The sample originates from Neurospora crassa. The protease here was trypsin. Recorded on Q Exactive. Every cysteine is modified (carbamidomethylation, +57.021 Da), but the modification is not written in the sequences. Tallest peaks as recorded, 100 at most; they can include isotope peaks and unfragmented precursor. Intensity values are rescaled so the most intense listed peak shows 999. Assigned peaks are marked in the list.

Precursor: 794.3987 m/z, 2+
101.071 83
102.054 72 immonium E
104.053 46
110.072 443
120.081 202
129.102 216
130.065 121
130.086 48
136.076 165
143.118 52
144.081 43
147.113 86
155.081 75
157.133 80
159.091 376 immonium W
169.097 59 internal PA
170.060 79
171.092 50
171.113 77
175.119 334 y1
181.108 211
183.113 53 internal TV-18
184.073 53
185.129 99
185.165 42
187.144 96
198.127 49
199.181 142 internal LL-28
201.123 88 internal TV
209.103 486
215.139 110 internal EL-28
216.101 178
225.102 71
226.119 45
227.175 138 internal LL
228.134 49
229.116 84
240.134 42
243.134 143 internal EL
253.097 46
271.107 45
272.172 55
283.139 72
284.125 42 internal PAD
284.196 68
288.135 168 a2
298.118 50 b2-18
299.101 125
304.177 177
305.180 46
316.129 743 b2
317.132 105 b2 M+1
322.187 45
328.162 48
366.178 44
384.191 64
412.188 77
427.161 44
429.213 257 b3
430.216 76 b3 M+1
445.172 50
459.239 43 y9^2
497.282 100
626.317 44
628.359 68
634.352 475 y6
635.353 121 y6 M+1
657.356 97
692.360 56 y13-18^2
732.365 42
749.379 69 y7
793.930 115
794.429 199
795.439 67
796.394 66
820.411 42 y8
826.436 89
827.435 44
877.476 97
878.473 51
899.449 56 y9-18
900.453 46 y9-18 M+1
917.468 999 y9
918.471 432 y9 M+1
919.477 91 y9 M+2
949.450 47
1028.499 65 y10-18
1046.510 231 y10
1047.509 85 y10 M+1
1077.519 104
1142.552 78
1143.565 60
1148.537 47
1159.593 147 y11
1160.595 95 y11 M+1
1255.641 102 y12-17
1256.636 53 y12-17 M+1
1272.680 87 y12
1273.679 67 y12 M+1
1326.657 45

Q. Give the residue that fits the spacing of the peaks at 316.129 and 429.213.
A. Spacing 113.084 -> leucine or isoleucine (L/I), residue mass 113.084.

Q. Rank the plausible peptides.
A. WELLEPADGTTVTR
How sure: 0.90

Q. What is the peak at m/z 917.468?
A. The peak at m/z 917.468 belongs to y9, i.e. the last 9 residues (PADGTTVTR), charge 1+.

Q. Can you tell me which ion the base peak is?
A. Ion: y9. m/z: 917.468. Corresponds to the last 9 residues (PADGTTVTR), charge 1+.